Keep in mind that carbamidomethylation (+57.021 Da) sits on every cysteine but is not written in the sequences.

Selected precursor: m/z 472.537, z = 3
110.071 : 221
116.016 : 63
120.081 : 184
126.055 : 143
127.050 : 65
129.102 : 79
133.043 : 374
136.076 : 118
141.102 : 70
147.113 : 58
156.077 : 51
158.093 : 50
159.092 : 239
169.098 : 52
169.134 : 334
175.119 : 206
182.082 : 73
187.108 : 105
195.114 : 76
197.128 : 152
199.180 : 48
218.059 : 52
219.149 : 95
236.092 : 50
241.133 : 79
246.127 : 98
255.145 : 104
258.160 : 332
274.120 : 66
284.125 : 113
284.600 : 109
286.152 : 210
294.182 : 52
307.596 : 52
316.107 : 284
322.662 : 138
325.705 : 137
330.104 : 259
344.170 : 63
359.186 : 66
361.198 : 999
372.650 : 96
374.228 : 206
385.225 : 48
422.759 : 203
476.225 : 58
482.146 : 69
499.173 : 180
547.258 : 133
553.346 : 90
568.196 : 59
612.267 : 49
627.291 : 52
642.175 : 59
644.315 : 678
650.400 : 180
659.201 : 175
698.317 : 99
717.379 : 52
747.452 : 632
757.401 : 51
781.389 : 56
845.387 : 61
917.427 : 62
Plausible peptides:
- CGSGHCIPADWR, firm, 99%
Modified residues: only the fixed ones
Elemental formula: C58H86N20O18S2
Monoisotopic mass: 1414.5870 Da
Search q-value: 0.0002
Protein: Low-density lipoprotein receptor-related protein 2 (LRP2, P98164)
Species: Homo sapiens
Measured neutral mass: 1414.589 Da
Fragment assignments: 175.119 [y1], 361.198 [y2], 476.225 [y3], 547.258 [y4], 644.315 [y5], 322.662 [y5++], 757.401 [y6], 917.427 [y7], 218.059 [b2], 499.173 [b5], 659.201 [b6], 330.104 [b6++], 158.093 [y1-NH3], 344.170 [y2-NH3], 627.291 [y5-NH3], 133.043 [a1], 141.102 [int(PA-CO)], 169.098 [int(PA)], 246.127 [int(CI-CO)], 274.120 [int(CI)], 284.125 [int(PAD)], 110.071 [immonium H], 159.092 [immonium W]

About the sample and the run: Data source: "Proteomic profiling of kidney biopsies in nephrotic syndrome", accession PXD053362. Sampled organism(s): Homo sapiens. Sample details: material: laser-microdissected kidney biopsy tissue (FFPE); clinical group: idiopathic nephrotic syndrome. Enzymatic digestion was performed using trypsin. Spectra were acquired by HCD fragmentation; the instrument was Orbitrap Exploris 480.